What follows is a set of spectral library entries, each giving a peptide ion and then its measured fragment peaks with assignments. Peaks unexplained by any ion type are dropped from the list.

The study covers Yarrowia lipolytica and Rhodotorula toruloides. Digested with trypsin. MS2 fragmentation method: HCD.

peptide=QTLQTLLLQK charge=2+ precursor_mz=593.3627
129.1028 [0.124] [y1-H2O];
130.0858 [0.089] [y1-NH3];
147.1124 [0.154] [y1];
199.1809 [0.069] [int. LL-CO];
212.1031 [0.072] [b2-H2O];
227.1758 [0.077] [int. LL];
230.1140 [0.131] [b2];
275.1720 [0.080] [y2];
325.1884 [0.079] [b3-H2O];
343.2012 [0.067] [b3];
388.2561 [0.124] [y3];
501.3426 [0.115] [y4];
584.3611 [1.000] [prec-H2O++];
715.4767 [0.184] [y6];
843.5333 [0.094] [y7];
956.6137 [0.166] [y8]
Reliability: 99%